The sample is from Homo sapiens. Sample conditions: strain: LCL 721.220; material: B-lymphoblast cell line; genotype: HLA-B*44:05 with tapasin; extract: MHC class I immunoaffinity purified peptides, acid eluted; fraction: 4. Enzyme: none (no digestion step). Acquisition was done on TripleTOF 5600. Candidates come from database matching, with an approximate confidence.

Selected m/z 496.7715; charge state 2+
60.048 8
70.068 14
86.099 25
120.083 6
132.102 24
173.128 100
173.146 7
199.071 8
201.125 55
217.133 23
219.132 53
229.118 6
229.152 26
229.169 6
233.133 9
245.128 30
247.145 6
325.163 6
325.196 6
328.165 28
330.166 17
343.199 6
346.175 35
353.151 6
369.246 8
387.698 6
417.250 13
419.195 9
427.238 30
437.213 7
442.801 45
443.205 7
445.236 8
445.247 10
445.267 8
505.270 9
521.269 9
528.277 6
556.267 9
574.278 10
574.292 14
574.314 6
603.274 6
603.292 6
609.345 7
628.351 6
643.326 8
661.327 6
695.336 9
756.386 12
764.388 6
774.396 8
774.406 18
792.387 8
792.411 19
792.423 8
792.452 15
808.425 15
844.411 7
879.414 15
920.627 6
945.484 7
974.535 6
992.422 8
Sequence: TVPFTVESL
Chance of being right: 95%
Elemental formula: C46H73N9O15
Theoretical neutral mass: 991.5226 Da
Mass error: +5.9 ppm
Share of listed intensity explained: 58%
Interpreted peaks: immonium P (70.068); immonium L/I (86.099); immonium F (120.083); y1 (132.102); a2 (173.128); b2 (201.125); internal-PF-CO (217.133); y2 (219.132); internal-VE (229.118); internal-PF (245.128); internal-PFT-H2O (328.165); y3-H2O (330.166); internal-PFT (346.175); a4 (417.250); b4-H2O (427.238); b4 (445.247); b5-H2O (528.277); internal-PFTVE (574.292); b7-H2O (756.386); b7 (774.406); y7 (792.411)